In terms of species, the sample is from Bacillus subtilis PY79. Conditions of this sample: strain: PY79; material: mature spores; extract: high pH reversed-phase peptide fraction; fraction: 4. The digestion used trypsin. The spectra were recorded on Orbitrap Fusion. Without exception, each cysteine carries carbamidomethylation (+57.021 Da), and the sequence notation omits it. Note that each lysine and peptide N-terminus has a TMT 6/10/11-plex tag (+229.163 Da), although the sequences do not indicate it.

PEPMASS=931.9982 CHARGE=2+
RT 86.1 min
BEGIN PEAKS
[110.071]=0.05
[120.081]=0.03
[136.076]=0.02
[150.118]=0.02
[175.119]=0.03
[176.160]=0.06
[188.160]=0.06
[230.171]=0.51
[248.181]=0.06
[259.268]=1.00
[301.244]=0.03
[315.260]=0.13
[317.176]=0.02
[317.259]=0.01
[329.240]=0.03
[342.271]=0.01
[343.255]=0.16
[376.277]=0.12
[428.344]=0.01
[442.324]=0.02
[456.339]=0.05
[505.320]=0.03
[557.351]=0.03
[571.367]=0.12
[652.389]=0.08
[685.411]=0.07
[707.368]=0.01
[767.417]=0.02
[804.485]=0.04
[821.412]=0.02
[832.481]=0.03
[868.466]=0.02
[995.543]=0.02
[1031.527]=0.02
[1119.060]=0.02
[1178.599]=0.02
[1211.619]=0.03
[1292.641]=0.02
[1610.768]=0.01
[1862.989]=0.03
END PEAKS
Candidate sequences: {"IIDNFYTDFEK": "99%"}
Monoisotopic mass: 1861.9868 Da | Precursor mass error: -2.6 ppm | Explained intensity: 52% | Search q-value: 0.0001 | Taxon: Bacillus subtilis | Measured neutral mass: 1861.982 Da | Order not shown by the fragments: none
Interpreted peaks:
F immonium	120.08
Y immonium	136.08
cleaved tag	230.17
a1	315.26
b1	343.26
y1	376.28
a2	428.34
b2	456.34
y2	505.32
b3	571.37
y3	652.39
b4	685.41
y4	767.42
a5	804.49
b5	832.48
y5	868.47
b6	995.54
y6	1031.53
y7	1178.60
b8	1211.62
y8	1292.64
prec	1862.99